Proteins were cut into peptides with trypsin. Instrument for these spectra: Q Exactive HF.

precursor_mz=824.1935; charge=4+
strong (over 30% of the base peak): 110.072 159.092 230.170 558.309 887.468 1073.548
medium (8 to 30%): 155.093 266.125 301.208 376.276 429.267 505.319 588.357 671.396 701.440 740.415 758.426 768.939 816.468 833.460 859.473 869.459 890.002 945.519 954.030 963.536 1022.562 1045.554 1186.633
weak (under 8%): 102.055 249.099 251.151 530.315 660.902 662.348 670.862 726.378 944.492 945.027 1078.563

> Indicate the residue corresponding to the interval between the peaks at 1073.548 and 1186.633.
Peak-to-peak difference 113.085; matches leucine or isoleucine (L/I), residue mass 113.084.

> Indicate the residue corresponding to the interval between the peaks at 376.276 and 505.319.
The residue matching the gap of 129.043 is glutamate (E), residue mass 129.043.

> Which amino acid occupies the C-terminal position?
Lysine [K].

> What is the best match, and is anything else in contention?
- (tmt)-AQELSEWIHQLESEK(tmt)FDLM(ox)EK(tmt) (confident)

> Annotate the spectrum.
102.055 is E immonium, 110.072 is H immonium, 159.092 is W immonium, 230.170 is tag ion, 251.151 is int IH, 266.125 is int HQ, 301.208 is b1, 376.276 is y1, 429.267 is b2, 505.319 is y2, 530.315 is a3, 558.309 is b3, 588.357 is y3-CH4SO, 662.348 is b9++, 671.396 is b4, 701.440 is y4-CH4SO, 726.378 is b10++, 740.415 is b5-H2O, 758.426 is b5, 816.468 is y5-CH4SO, 859.473 is a6, 869.459 is b6-H2O, 887.468 is b6, 963.536 is y6-CH4SO, 1045.554 is y13-H2O++, 1073.548 is b7, 1186.633 is b8